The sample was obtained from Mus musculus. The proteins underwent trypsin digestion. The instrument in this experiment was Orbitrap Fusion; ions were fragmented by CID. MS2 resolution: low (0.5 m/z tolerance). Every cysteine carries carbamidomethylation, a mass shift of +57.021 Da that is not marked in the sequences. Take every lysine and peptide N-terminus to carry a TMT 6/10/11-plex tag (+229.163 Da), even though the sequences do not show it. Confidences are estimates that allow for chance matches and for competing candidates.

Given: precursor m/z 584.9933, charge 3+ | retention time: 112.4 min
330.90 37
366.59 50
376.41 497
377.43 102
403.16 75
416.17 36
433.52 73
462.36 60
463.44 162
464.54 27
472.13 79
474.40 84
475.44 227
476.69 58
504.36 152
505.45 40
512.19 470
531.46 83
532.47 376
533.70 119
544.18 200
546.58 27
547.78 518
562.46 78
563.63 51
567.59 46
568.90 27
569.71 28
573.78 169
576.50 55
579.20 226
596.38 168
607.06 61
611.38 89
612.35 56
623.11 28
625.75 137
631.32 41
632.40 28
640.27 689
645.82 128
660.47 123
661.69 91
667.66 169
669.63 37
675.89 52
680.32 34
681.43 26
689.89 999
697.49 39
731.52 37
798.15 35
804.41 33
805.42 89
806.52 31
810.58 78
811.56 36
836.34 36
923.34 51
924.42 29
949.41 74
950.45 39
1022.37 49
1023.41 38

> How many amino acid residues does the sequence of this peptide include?
It has 12 residues.

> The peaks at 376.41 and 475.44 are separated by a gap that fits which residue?
Difference 99.03, in line with valine (V) (residue mass 99.07).

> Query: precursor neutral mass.
1751.958 Da; that is (m/z − 1.00728) times 3.

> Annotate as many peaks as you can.
y1 +K 376.41
y2 +V 475.44
y3 +G 532.47
y4 +Q 660.47
y5 +A 731.52
y10²⁺ 669.63
b6²⁺ 462.36
b7²⁺ +V 512.19
b8²⁺ +A 547.78
b9²⁺ +Q 611.38
b10²⁺ +G 640.27
y1 isotope 377.43

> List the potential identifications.
1. GEYSWAVAQGVK	99%